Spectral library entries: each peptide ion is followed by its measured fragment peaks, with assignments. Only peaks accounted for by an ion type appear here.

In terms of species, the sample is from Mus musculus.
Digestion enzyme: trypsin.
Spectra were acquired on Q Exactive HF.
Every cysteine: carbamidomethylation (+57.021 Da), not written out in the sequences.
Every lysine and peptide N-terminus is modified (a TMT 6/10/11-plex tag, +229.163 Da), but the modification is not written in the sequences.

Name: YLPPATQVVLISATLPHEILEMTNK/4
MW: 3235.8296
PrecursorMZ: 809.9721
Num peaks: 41
101.072 13 immonium Q
110.072 12 immonium H
136.076 8 immonium Y
195.113 4 int(PP)
201.123 5 int(IS)
207.124 8 int(PH-CO)
212.104 8 int(TQ-H2O)
230.114 19 int(TQ)
230.171 49 tag ion
235.119 40 int(PH)
242.114 8 int(SAT-H2O)
260.124 8 int(SAT)
267.110 6 int(HE)
364.162 22 int(PHE)
376.276 32 y1
380.193 4 int(HEI)
393.234 15 b1
449.252 5 int(TLPH)
477.246 17 int(LPHE)
478.326 5 a2
490.320 22 y2
495.257 6 int(PPATQ)
506.319 100 b2
590.328 6 int(PHEIL)
591.370 26 y3
603.372 12 b3
719.372 7 int(PHEILE)
720.891 8 y10++
722.409 22 y4
743.468 5 a5
771.462 48 b5
851.452 19 y5
854.501 12 b6-H2O
872.511 15 b6
964.536 22 y6
1000.571 20 b7
1077.621 15 y7
1099.635 6 b8
1206.663 15 y8
1343.722 6 y9
1440.774 17 y10
Posterior probability: 99%

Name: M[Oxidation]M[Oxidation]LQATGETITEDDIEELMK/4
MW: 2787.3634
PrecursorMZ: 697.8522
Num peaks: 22
101.072 9 immonium Q
102.056 18 immonium E
104.053 9 immonium M
230.171 50 tag ion
270.109 12 int(TGE-H2O)
288.119 6 int(TGE)
376.276 100 y1
377.207 11 b1
460.241 9 b2-CH4SO
461.152 10 int(TEDD)
507.317 63 y2
524.242 16 b2
573.327 4 b3-CH4SO
620.401 21 y3
637.326 15 b3
701.386 11 b4-CH4SO
749.445 15 y4
765.385 17 b4
772.427 12 b5-CH4SO
836.422 14 b5
878.485 10 y5
937.468 7 b6
Posterior probability: 99%

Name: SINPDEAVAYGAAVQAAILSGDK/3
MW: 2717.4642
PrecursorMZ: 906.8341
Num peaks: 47
101.072 5 immonium Q
102.056 5 immonium E
136.076 36 immonium Y
143.118 7 int(AV-CO)
171.113 8 int(AV)
200.103 21 int(QA)
207.113 6 int(AY-CO)
213.087 10 int(PD)
221.093 12 int(YG)
228.135 12 int(IN)
230.171 54 tag ion
235.108 7 int(AY)
271.140 17 int(QAA)
292.129 31 int(AYG)
299.172 16 int(AVQ)
317.203 7 b1
342.130 19 int(PDE)
363.167 11 int(AYGA)
370.212 8 int(AAVQ)
376.276 85 y1
413.167 8 int(PDEA)
430.286 14 b2
491.303 16 y2
544.330 77 b3
548.325 67 y3
617.345 5 y4-H2O
635.357 85 y4
748.442 56 y5
756.410 33 b5
857.456 5 a6
861.526 26 y6
885.453 42 b6
928.497 6 a7
932.564 23 y7
938.481 5 b7-H2O
956.491 100 b7
1003.601 18 y8
1027.562 6 a8
1055.559 49 b8
1114.634 5 y9-NH3
1126.597 49 b9
1131.658 9 y9
1230.732 4 y10
1289.663 8 b10
1346.679 6 b11
1417.715 8 b12
1488.756 6 b13
Posterior probability: 99%

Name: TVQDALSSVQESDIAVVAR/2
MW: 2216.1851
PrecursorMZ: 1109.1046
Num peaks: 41
101.072 8 immonium Q
158.093 11 y1-NH3
171.113 8 int(AV)
175.119 56 y1
228.134 7 int(VQ)
229.129 11 y2-NH3
230.171 100 tag ion
246.156 9 y2
258.108 8 int(QE)
284.197 7 int(IAV)
303.224 27 a1
328.199 10 y3-NH3
331.218 72 b1
345.225 8 y3
402.292 19 a2
412.277 8 b2-H2O
430.287 36 b2
444.294 6 y4
460.168 7 int(QESD)
515.330 10 y5
530.350 9 a3
558.346 24 b3
628.416 88 y6
673.374 99 b4
744.410 48 b5
829.498 9 a6
830.473 19 y8
857.497 27 b6
926.515 9 b7-H2O
944.524 16 b7
1013.547 15 b8-H2O
1031.562 11 b8
1087.575 9 y10
1112.612 9 b9-H2O
1130.625 9 b9
1273.674 9 y12
1360.709 20 y13
1473.792 6 y14
1474.791 8 y14 isotope
1544.832 29 y15
1659.855 8 y16
Posterior probability: 99%

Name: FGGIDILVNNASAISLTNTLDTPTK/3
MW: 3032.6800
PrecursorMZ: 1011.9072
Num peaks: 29
120.081 14 immonium F
173.129 3 int(IS-CO)
201.124 11 int(IS)
214.119 7 int(VN)
216.099 9 int(TN)
229.094 14 int(NN)
230.171 73 tag ion
299.136 4 int(TNT-H2O)
300.133 10 int(NNA)
317.146 5 int(TNT)
376.276 62 y1
377.239 6 b1
477.325 15 y2
491.284 7 b3
574.378 81 y3
604.370 8 b4
675.426 48 y4
719.394 100 b5
790.453 20 y5
804.488 7 a6
832.479 79 b6
903.539 8 y6
917.573 4 a7
945.564 66 b7
1004.582 7 y7
1044.633 38 b8
1118.626 6 y8
1158.673 9 b9
1219.671 4 y9
Posterior probability: 99%